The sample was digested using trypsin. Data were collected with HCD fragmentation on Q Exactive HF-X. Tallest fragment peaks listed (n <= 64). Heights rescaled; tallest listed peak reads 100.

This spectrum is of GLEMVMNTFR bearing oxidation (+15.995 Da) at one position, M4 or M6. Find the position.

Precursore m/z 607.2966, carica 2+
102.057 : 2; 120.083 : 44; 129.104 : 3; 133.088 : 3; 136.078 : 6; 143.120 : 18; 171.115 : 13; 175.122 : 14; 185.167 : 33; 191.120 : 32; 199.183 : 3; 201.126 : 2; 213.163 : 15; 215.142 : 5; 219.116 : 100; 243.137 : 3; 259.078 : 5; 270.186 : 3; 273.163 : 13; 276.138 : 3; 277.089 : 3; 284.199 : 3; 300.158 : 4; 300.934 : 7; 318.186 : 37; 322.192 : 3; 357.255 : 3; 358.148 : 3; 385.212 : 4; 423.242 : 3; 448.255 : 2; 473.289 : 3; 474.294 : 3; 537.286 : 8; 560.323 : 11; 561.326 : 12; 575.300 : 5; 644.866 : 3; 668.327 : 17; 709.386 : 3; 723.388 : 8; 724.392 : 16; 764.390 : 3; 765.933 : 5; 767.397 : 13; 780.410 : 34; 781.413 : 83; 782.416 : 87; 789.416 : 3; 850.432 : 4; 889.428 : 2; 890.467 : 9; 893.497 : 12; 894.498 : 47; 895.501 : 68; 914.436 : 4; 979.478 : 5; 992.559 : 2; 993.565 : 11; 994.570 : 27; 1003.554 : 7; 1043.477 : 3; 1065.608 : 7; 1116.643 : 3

Modification site M4, peptide GLEM(+15.99)VMNTFR. The evidence from y(5) at 668.327 and y(6) at 767.397 fits M4 and not M6.

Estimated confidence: 99%
Assignments: 102.057: Imm-E, 120.083: Imm-F, 143.120: a(2), 171.115: b(2), 175.122: y(1), 300.158: b(3), 322.192: y(2), 423.242: y(3), 537.286: y(4), 575.300: parent-CH4SO++, 668.327: y(5), 767.397: y(6), 850.432: y(7)-CH4SO, 914.436: y(7), 979.478: y(8)-CH4SO, 1043.477: y(8)
Likely co-fragmented peptide: FAVLGYSNALR/2 at m/z 605.84, with 219.116: b(2), 318.186: b(3), 473.289: y(4), 560.323: y(5), 723.388: y(6), 780.410: y(7), 893.497: y(8)